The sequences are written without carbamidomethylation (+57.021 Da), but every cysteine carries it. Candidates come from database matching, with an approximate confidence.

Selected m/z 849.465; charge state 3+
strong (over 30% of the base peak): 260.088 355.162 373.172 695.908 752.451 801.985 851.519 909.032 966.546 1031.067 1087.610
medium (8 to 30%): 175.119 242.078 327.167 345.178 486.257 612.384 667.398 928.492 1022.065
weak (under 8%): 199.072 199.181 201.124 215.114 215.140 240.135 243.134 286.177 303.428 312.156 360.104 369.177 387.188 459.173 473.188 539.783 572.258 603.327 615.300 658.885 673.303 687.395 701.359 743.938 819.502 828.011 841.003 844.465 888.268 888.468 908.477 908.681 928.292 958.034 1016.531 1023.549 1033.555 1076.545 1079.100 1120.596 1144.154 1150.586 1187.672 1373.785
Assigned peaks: {"y1": 175.119, "internal SL": 201.124, "internal IE-CO": 215.140, "b2-H2O": 242.078, "internal IE": 243.134, "b2": 260.088, "a3": 345.178, "b3-H2O": 355.162, "internal EDD": 360.104, "b3": 373.172, "internal EDDV": 459.173, "internal IEDD": 473.188, "b4": 486.257, "y6": 612.384, "b5": 615.300, "y12-NH3++": 658.885, "y12++": 667.398, "y13-NH3++": 687.395, "y13++": 695.908, "y14-NH3++": 743.938, "y14++": 752.451, "y15++": 801.985, "y16++": 851.519, "y17++": 909.032, "y18-NH3++": 958.034, "y18++": 966.546, "b18++": 1016.531, "y19-H2O++": 1022.065, "y19++": 1031.067, "y20-NH3++": 1079.100, "y20++": 1087.610, "y21++": 1144.154, "y22++": 1187.672, "y13-NH3": 1373.785}
First choice: (carb)-ESLIEDDVVIGPFAHLRPGALVR (good)
Mods: carbamylation on the N-terminus
Elemental formula: C114H184N32O34
Calculated monoisotopic mass: 2545.3653 Da
Backbone bonds with an ion: 14 of 22
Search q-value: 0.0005
From protein: Bifunctional protein GlmU (glmU, A0A0S4KVV4)
Taxon: Candidatus Nitrospira
Neutral mass: 2545.373 Da
Order taken from the database: P12-R17, G19-V22

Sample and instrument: Sample organism: Candidatus Nitrospira inopinata. Proteolysis: trypsin. The fragmentation method was HCD, and the measurements were made on Q Exactive HF.